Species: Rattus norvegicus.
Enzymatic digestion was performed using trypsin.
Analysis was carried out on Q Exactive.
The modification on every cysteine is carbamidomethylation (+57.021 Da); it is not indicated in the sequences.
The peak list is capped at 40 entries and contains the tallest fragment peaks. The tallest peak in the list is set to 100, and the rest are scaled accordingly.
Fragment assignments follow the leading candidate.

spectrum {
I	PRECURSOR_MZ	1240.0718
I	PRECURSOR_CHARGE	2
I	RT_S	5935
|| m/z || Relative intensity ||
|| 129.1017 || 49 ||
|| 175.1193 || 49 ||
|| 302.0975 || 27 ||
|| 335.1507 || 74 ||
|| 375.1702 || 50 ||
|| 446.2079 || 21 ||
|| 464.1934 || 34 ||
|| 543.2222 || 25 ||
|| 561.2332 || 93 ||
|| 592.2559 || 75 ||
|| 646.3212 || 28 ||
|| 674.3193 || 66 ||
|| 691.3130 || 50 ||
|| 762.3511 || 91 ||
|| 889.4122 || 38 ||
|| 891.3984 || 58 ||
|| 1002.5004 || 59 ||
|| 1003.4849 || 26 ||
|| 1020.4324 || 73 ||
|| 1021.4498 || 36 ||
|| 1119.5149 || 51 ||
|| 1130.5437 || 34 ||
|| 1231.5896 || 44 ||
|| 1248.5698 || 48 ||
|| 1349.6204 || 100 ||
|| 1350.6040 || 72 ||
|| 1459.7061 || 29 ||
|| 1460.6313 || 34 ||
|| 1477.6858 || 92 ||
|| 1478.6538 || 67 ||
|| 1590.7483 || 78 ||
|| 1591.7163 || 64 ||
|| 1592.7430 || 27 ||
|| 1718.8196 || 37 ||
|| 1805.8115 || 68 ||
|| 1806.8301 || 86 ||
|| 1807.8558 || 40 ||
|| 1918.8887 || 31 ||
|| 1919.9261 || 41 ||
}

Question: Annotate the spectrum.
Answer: 175.1193 -> y1+, 335.1507 -> y2+, 464.1934 -> y3+, 592.2559 -> y4+, 691.3130 -> y5+, 762.3511 -> y6+, 891.3984 -> y7+, 1020.4324 -> y8+, 1119.5149 -> y9+, 1248.5698 -> y10+, 1349.6204 -> y11+, 1477.6858 -> y12+, 1590.7483 -> y13+, 1718.8196 -> y14+, 1805.8115 -> y15+, 1918.8887 -> y16+, 375.1702 -> b3+, 446.2079 -> b4+, 561.2332 -> b5+, 674.3193 -> b6+, 889.4122 -> b8+, 1002.5004 -> b9+, 1130.5437 -> b10+, 1231.5896 -> b11+, 1459.7061 -> b13+, 1460.6313 -> y12-NH3+, 543.2222 -> b5-H2O+, 646.3212 -> a6+, 302.0975 -> int(DAD), 1806.8301 -> y15+ M+1

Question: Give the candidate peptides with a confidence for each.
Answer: KMDADLSQLQTEVEEAVQECR - 0.99

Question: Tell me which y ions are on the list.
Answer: y1, y2, y3, y4, y5, y6, y7, y8, y9, y10, y11, y12, y13, y14, y15 and y16.

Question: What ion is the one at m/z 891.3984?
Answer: It is y7+ at m/z 891.3984: the last 7 residues (EAVQECR), charge 1+.